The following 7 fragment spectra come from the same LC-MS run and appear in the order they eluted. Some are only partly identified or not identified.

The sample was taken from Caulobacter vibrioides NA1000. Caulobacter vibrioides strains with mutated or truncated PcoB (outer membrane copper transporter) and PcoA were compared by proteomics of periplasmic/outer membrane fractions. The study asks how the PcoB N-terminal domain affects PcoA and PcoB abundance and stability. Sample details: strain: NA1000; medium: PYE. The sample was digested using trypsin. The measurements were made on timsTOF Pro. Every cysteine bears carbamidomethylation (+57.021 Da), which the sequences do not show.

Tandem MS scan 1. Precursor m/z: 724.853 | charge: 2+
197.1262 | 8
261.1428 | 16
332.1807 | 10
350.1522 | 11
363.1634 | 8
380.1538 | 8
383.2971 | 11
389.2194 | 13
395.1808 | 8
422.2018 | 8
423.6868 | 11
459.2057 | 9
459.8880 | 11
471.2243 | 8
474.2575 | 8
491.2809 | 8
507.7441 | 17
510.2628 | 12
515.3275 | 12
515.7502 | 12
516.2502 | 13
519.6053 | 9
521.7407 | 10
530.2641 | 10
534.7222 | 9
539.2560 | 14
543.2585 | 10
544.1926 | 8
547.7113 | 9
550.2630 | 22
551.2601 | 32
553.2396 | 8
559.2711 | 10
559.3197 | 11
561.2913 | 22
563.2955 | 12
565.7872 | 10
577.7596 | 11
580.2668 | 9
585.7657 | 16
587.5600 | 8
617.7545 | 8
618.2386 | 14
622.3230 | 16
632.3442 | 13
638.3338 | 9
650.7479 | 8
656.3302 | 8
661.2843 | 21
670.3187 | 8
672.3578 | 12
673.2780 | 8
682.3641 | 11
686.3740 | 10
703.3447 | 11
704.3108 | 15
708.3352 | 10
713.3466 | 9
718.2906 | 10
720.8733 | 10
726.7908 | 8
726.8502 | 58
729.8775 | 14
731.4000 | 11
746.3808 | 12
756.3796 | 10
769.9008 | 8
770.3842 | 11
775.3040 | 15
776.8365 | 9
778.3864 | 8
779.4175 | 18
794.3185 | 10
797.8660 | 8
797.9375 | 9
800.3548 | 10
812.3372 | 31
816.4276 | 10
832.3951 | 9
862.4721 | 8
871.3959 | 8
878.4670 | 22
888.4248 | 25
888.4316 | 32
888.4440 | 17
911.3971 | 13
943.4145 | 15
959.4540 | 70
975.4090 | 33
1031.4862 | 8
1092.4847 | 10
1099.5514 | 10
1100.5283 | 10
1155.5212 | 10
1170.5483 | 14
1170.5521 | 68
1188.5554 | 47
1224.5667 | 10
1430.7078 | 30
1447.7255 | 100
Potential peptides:
1. LQFDQANAAASALE	80%
2. another sequence or form	20%
Observed mass: 1447.691 Da
Peak identities:
261.1428  y2
332.1807  y3
561.2913  y6
746.3808  y8
389.2194  b3
703.3447  b6
888.4248  b8
959.4540  b9
1188.5554  b12
800.3548  b7-NH3
871.3959  b8-NH3
1170.5521  b12-H2O

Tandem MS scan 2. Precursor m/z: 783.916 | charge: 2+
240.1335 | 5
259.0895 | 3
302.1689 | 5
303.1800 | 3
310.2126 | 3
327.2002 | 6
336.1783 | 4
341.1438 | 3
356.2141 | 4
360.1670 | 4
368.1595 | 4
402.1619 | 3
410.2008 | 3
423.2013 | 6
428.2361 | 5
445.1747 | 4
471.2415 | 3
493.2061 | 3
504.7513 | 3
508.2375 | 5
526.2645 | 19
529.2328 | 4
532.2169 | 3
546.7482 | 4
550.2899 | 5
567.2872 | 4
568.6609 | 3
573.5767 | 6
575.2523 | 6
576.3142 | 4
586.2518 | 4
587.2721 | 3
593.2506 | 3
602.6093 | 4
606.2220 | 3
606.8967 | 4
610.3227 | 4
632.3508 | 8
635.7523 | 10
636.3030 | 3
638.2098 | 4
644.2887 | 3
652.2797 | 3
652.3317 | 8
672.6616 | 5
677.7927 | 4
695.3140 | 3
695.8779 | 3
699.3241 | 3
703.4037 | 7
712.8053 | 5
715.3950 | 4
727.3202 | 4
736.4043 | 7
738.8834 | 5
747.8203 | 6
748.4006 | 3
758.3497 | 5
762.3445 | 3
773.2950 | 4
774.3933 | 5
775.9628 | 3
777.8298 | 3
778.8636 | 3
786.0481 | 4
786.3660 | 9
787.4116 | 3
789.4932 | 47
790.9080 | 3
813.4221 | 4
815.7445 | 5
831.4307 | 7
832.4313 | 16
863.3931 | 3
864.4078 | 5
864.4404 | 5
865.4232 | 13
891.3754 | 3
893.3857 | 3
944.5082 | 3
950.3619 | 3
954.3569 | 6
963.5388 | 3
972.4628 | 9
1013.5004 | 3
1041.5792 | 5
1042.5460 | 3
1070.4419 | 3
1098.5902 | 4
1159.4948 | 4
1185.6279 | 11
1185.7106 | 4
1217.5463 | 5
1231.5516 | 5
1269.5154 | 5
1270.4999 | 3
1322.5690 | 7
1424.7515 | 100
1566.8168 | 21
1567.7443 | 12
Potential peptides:
1. AAPAASGPLPTPVFDR	99%
Source protein: Aminopeptidase N (CCNA_03680, A0A0H3CCT8) | Position in protein: 284-299 | Observed mass: 1565.817 Da | Termini: one end was not made by the enzyme
Peak identities:
831.4307  y7
944.5082  y8
1041.5792  y9
1098.5902  y10
1185.6279  y11
1424.7515  y14
748.4006  y15^2
240.1335  b3
526.2645  b7
736.4043  b9
813.4221  y7-H2O

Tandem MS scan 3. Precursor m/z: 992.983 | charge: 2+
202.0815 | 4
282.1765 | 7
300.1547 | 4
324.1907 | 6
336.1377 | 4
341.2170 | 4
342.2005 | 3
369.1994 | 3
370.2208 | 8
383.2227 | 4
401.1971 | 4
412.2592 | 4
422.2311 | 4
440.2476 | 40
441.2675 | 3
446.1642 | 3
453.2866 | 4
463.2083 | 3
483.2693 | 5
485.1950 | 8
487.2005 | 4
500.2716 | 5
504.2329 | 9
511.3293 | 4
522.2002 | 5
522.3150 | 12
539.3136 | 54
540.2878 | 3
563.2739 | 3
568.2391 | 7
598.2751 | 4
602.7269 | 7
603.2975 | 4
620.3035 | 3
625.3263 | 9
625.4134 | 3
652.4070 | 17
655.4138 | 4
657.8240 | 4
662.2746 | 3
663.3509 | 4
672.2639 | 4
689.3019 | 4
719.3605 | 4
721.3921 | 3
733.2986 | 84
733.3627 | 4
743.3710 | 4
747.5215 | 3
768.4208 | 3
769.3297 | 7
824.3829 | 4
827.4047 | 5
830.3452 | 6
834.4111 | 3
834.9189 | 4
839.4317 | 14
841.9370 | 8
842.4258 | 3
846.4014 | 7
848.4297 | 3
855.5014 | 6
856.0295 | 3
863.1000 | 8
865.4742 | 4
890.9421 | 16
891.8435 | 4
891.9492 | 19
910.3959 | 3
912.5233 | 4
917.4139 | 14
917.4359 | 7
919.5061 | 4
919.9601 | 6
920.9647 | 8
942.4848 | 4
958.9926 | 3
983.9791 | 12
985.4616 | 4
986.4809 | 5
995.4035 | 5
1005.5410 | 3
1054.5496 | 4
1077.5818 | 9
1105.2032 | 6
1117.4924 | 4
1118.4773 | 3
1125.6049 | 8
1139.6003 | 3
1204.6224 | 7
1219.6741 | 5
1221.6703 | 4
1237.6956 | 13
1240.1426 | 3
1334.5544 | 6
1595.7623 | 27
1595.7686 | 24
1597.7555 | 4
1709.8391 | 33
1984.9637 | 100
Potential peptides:
1. SPALAVIDTHAGAGGYDLAGE	40%
2. another sequence or form	60%
Observed mass: 1983.951 Da
Peak identities:
504.2329  y5
1117.4924  y12
440.2476  b5
539.3136  b6
652.4070  b7
1005.5410  b10
1204.6224  b13
1709.8391  b18
890.9421  b19^2
891.9492  y19-H2O^2
422.2311  b5-H2O
983.9791  p-H2O^2
300.1547  internal-DLA

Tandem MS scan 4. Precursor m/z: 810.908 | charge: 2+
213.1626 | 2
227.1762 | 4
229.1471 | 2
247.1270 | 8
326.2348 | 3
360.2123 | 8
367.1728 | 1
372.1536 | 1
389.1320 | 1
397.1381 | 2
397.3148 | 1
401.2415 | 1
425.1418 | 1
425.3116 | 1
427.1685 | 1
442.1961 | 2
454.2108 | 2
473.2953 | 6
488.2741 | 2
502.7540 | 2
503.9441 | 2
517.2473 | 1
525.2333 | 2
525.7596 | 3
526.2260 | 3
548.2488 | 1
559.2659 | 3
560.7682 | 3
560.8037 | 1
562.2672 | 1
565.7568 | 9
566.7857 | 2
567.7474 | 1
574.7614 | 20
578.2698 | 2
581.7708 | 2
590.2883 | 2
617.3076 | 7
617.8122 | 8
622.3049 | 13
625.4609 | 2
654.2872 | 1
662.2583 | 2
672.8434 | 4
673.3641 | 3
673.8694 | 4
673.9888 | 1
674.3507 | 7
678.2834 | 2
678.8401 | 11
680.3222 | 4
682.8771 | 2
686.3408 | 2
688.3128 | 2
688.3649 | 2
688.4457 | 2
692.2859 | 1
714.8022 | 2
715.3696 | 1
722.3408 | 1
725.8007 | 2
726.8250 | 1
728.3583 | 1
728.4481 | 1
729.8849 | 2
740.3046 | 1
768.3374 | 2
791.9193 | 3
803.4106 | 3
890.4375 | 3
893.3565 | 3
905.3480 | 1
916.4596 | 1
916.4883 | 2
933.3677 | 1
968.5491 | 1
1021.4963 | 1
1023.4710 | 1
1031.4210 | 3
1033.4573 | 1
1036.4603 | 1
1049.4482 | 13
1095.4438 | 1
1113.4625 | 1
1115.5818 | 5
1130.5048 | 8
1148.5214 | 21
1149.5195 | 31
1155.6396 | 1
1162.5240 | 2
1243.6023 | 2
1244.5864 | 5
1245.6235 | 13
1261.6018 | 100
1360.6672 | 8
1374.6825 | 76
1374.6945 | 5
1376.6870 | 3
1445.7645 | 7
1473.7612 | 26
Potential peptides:
1. EESPHPTDGVVLLVE	70%
2. another sequence or form	30%
Observed mass: 1619.801 Da
Peak identities:
247.1270  y2
360.2123  y3
473.2953  y4
728.4481  y7
893.3565  b8
1049.4482  b10
525.2333  b10^2
1148.5214  b11
574.7614  b11^2
1261.6018  b12
1374.6945  b13
1473.7612  b14
1130.5048  b11-H2O
565.7568  b11-H2O^2
1243.6023  b12-H2O
622.3049  b12-H2O^2
678.8401  b13-H2O^2
1445.7645  a14
227.1762  internal-LL
425.3116  internal-VVLL

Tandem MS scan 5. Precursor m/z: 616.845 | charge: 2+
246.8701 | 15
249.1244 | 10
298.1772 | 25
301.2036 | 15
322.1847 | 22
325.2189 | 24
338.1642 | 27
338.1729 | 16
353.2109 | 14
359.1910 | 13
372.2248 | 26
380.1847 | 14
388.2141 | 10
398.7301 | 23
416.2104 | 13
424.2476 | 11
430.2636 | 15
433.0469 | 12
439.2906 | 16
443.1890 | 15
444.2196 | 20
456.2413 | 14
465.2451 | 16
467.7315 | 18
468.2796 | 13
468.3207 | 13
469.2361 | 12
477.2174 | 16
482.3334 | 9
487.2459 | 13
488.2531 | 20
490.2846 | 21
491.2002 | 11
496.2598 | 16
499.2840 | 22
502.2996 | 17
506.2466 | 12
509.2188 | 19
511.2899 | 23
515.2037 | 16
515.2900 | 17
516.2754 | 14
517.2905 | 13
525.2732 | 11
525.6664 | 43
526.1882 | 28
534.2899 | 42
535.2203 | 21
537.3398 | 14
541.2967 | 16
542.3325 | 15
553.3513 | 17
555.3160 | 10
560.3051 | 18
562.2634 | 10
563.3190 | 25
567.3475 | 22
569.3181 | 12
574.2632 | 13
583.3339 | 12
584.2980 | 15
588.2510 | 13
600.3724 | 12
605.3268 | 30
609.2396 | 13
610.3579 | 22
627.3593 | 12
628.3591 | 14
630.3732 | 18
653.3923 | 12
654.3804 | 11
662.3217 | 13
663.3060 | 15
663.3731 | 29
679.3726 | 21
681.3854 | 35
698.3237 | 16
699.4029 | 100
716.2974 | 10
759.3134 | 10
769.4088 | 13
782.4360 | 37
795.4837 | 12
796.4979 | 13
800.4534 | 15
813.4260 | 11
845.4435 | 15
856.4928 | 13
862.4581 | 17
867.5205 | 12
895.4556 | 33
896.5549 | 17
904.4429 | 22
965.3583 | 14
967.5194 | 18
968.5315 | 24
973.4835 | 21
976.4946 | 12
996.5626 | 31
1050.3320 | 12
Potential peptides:
1. LVSASGLAPVTFA	99%
Source protein: ThiJ/PfpI family (CCNA_02264, A0A0H3C9E3) | Position in protein: 151-163 | Observed mass: 1231.675 Da | Termini: one end was not made by the enzyme
Peak identities:
338.1729  y3
534.2899  y5
605.3268  y6
862.4581  y9
515.2900  b6
628.3591  b7
699.4029  b8
996.5626  b11
516.2754  y5-H2O
610.3579  b7-H2O
681.3854  b8-H2O
600.3724  a7

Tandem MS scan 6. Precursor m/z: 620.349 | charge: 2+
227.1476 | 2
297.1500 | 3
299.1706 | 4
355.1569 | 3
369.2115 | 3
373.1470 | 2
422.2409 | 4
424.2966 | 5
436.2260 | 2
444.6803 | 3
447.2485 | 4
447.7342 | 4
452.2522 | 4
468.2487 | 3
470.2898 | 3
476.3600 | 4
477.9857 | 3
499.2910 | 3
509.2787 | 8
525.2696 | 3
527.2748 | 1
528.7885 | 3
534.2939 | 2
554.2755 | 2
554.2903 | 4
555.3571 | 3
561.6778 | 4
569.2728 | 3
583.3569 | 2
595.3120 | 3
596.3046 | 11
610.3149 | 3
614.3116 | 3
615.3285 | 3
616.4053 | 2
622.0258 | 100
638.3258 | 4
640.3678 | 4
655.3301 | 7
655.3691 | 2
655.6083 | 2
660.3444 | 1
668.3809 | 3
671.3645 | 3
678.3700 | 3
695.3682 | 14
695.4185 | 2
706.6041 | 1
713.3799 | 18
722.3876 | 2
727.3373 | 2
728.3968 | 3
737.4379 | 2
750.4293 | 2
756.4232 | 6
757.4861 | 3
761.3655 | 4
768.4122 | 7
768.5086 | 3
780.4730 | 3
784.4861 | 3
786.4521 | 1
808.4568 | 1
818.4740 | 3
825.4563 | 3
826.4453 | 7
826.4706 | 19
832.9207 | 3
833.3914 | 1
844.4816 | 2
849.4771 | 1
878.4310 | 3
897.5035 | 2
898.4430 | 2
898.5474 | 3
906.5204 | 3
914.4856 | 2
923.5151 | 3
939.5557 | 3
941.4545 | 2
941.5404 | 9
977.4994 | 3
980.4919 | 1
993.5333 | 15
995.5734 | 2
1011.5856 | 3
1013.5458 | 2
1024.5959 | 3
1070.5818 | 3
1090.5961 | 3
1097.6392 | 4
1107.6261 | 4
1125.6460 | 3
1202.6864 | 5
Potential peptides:
1. ANIPGTTLGSVLP	99%
Source protein: TonB-dependent receptor (CCNA_00210, A0A0H3C4Q2) | Position in protein: 677-689 | Observed mass: 1238.683 Da | Termini: one end was not made by the enzyme
Peak identities:
844.4816  y9
941.5404  y10
299.1706  b3
554.2903  b6
655.3301  b7
768.4122  b8
825.4563  b9
826.4706  y9-H2O
923.5151  y10-H2O
436.2260  b5-NH3
638.3258  b7-NH3
750.4293  b8-H2O
993.5333  b11-H2O
1107.6261  b12-NH3

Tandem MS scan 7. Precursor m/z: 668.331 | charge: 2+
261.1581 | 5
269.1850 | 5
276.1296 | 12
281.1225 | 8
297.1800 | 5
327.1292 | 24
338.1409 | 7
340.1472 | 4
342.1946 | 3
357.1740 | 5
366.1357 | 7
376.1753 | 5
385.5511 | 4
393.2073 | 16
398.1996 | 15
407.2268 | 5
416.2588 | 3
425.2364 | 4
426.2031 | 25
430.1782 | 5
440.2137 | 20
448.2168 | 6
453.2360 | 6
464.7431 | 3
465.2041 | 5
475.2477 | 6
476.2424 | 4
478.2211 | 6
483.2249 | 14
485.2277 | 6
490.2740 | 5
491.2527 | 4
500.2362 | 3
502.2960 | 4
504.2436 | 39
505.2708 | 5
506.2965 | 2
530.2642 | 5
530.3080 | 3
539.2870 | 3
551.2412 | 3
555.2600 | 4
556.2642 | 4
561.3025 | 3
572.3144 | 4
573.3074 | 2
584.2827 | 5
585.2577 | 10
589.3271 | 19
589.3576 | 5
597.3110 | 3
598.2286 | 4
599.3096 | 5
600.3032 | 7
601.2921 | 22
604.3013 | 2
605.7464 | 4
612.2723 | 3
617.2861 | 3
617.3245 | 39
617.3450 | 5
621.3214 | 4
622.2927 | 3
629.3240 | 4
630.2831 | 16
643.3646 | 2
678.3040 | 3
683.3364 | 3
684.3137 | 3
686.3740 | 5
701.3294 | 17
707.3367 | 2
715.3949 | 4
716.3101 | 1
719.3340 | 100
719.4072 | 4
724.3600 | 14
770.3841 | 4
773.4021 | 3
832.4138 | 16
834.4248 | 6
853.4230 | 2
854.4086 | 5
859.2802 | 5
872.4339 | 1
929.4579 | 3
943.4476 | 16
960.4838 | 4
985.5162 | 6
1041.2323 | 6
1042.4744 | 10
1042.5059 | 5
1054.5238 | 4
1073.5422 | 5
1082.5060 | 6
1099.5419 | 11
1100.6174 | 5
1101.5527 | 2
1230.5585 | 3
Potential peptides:
1. DLFQLPGGDVGFA	99%
Source protein: TonB-dependent outer membrane receptor (CCNA_01034, A0A0H3C8G9) | Position in protein: 643-655 | Observed mass: 1334.647 Da | Termini: one end was not made by the enzyme
Peak identities:
393.2073  y4
622.2927  y7
719.3340  y8
832.4138  y9
960.4838  y10
504.2436  b4
617.3245  b5
943.4476  b9
1042.5059  b10
1099.5419  b11
701.3294  y8-H2O
599.3096  b5-H2O
600.3032  b5-NH3
1082.5060  b11-NH3
327.1292  internal-PGGD